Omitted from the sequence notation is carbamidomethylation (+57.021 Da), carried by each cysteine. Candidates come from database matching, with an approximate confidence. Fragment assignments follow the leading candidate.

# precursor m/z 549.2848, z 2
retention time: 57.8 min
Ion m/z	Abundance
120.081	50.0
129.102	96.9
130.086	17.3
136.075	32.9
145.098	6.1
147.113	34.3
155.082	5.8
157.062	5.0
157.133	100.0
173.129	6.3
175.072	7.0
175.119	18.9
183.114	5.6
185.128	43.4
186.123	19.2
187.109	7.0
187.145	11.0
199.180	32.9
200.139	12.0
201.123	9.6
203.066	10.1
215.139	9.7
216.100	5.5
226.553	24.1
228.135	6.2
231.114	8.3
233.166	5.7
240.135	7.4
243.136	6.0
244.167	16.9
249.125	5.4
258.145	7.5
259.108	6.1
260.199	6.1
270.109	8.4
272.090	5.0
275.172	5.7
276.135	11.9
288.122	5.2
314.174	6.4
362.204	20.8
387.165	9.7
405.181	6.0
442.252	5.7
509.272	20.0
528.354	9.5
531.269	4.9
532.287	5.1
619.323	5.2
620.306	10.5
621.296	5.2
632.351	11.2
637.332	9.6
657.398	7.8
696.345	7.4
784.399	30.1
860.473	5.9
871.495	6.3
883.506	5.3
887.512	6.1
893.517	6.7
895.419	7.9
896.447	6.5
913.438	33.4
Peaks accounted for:
ion	m/z
a2	157.133
y1-H2O	129.102
immonium F	120.081
b2	185.128
y1	147.113
y7	913.438
y6	784.399
y3	362.204
y4	509.272
y1-NH3	130.086
int(FQ)	276.135
y5-NH3	620.306
int(LE-CO)	215.139
y5	637.332
y2-NH3	258.145
b3	314.174
int(LE)	243.136
y2	275.172
int(SQ)	216.100
y5-H2O	619.323
Best candidate: ALEFQFSQK
How sure: high
Next best: none
Mods: none | Matched intensity: 56% | Bonds covered: 7 of 8 | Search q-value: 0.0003 | Protein: Diguanylate cyclase (GGDEF) domain-containing protein (Ferpe_0273, H9UA71) | Position in protein: 50-58 | Species: Fervidobacterium pennivorans | Measured neutral mass: 1096.555 Da

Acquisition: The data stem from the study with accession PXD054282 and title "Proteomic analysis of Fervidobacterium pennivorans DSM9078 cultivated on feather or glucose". Sampled organism(s): Fervidobacterium pennivorans DSM 9078. Sample conditions: strain: DSM 9078; genome: CP003260. Digestion was done with trypsin. The instrument was Orbitrap Exploris 480.